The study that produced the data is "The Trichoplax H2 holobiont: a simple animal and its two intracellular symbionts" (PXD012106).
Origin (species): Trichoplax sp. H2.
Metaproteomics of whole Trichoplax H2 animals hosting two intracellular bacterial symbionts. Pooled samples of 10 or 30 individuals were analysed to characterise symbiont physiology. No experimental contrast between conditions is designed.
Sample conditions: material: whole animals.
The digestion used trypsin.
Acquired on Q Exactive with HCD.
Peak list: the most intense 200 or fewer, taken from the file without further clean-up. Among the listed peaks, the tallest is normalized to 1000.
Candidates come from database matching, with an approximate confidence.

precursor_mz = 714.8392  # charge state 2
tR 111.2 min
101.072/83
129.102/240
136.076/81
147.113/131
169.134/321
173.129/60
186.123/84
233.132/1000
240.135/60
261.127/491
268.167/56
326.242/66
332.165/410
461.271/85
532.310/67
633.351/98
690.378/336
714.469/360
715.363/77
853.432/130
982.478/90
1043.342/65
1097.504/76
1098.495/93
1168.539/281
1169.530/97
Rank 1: M[Oxidation]LADEYGTASNIK (almost certain)
PTMs: oxidation on M1; Theoretical neutral mass: 1427.6602 Da; Error: +2.5 ppm; Intensity explained: 72%; From protein: Eukaryotic peptide chain release factor subunit 1 (TRIADDRAFT_33020, B3SBY1); Location: 50-62; Residues the ladder does not order: M1-L2, S10-I12
Labelled peaks:
| m/z | ion |
|---|---|
| 129.102 | y1-H2O |
| 136.076 | Imm-Y |
| 147.113 | y1 |
| 233.132 | a2 |
| 261.127 | b2 |
| 268.167 | b3-CH4SO |
| 332.165 | b3 |
| 461.271 | y4 |
| 532.310 | y5 |
| 633.351 | y6 |
| 690.378 | y7 |
| 853.432 | y8 |
| 982.478 | y9 |
| 1097.504 | y10 |
| 1168.539 | y11 |